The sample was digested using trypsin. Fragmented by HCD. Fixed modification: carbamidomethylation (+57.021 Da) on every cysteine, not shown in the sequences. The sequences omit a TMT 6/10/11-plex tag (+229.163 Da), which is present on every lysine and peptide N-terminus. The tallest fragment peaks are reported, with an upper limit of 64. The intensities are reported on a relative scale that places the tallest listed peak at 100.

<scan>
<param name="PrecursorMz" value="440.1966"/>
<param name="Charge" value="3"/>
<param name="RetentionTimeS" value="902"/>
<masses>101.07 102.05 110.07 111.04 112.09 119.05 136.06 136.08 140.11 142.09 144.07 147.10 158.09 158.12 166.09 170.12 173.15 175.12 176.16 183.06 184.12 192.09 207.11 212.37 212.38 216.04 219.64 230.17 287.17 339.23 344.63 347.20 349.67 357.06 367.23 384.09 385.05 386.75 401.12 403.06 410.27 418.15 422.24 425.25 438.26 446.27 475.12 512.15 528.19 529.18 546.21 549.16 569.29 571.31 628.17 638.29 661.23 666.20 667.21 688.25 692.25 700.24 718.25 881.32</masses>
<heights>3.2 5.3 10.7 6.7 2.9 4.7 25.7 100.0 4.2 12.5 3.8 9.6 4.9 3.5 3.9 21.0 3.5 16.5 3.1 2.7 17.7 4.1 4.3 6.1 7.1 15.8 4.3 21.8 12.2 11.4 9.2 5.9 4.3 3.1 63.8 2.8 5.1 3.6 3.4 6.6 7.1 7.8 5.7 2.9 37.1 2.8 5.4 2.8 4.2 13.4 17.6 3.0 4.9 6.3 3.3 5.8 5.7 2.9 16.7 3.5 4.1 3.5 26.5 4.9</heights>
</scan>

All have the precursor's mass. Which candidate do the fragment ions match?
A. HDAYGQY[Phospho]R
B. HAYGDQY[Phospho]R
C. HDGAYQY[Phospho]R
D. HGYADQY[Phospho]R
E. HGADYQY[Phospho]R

Selected: B, HAYGDQY[Phospho]R.

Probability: 99%
Annotation:
101.07  imm. Q
110.07  imm. H
112.09  imm. R-NH3
136.08  imm. Y
158.09  y1-NH3
175.12  y1
184.12  b1^2
216.04  imm. Y(ph)
219.64  b2^2
230.17  cleaved tag
339.23  a1
367.23  b1
401.12  y2-NH3
410.27  a2
418.15  y2
438.26  b2
528.19  y3-H2O
529.18  y3-NH3
546.21  y3
661.23  y4
700.24  y5-H2O
718.25  y5
881.32  y6